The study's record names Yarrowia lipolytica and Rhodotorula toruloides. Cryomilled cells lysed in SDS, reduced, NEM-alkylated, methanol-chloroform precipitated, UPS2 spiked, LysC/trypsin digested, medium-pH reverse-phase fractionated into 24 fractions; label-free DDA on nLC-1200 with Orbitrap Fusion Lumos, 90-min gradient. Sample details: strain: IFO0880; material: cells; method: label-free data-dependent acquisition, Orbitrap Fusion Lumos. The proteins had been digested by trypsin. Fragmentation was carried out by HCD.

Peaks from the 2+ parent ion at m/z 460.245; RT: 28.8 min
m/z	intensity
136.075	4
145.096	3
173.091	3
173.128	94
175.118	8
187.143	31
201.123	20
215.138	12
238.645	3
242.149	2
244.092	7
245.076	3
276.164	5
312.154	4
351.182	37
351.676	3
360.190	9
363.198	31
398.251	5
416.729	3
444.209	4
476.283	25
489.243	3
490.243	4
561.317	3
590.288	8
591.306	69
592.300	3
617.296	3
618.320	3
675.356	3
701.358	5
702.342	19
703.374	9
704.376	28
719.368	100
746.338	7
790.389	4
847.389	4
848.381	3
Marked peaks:
m/z 173.13: a2
m/z 175.12: y1
m/z 201.12: b2
m/z 238.65: y4++
m/z 242.15: int. LQ
m/z 244.09: int. QD
m/z 276.16: y2
m/z 312.15: b3-NH3
m/z 351.18: y6-H2O++
m/z 351.68: y6-NH3++
m/z 360.19: y6++
m/z 363.20: y3
m/z 416.73: y7++
m/z 444.21: b4
m/z 476.28: y4
m/z 591.31: y5
m/z 701.36: y6-H2O
m/z 702.34: y6-NH3
m/z 719.37: y6
Interpretation: SLQDISTR
Conf.: secure, 99%
Order not shown by the fragments: none